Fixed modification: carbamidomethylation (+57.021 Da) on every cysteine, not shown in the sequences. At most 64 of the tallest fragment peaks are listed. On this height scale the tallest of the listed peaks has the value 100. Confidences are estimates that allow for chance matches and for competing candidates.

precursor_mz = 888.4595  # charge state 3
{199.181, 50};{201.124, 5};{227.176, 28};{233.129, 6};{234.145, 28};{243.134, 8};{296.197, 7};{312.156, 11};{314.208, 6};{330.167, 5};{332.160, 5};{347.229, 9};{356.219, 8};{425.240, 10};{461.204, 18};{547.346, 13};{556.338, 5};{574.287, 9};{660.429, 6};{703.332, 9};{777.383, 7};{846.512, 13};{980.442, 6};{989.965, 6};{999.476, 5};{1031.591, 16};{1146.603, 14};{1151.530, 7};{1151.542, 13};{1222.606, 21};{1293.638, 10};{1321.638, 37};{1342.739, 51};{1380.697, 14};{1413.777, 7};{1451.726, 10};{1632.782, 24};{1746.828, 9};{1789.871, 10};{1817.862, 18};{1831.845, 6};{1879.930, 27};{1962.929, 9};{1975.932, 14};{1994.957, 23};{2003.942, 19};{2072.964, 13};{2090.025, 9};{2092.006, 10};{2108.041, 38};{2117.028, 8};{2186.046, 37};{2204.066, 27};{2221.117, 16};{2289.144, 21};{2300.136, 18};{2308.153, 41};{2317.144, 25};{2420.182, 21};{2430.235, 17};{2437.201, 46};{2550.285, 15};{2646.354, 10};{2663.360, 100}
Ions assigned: 234.145 y2 +SK, 347.229 y3 +I, 547.346 y5 +SL, 660.429 y6 +I, 846.512 y7 +W, 1031.591 y9 +NA, 1342.739 y12 +PVD, 1413.777 y13 +A, 1994.957 y18, 2108.041 y19 +L, 2221.117 y20 +L, 2308.153 y21 +S, 2437.201 y22 +E, 2550.285 y23 +L, 227.176 b2 +LL, 356.219 b3 +E, 556.338 b5 +SL, 1151.530 b10, 1321.638 b12 +VA, 1632.782 b15 +PVD, 1746.828 b16 +N, 1817.862 b17 +A, 2003.942 b18 +W, 2117.028 b19 +I, 2204.066 b20 +S, 2317.144 b21 +L, 2430.235 b22 +I, 2090.025 y19-H2O, 2420.182 y22-NH3, 425.240 b4-H2O, 2186.046 b20-H2O, 2300.136 b21-NH3, 199.181 a2, 1293.638 a12, 1789.871 a17, 2289.144 a21, 2663.360 precursor, 201.124 SL internal, 243.134 LE internal, 296.197 SLL-H2O internal, 312.156 PVD internal, 314.208 SLL internal, 330.167 LES internal
Call: LLESLLDSQNVAPVDNAWISLISK with a calcium ion in place of two protons (+37.947 Da) (unlocalised) - 90%
Taxon: Saccharomyces cerevisiae
Measured neutral mass: 2662.357 Da

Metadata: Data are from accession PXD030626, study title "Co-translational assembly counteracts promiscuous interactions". The sample was obtained from Saccharomyces cerevisiae. Digested with trypsin. Spectrometer: Orbitrap Fusion Lumos. Note that fragments of known charge are reported as if singly charged.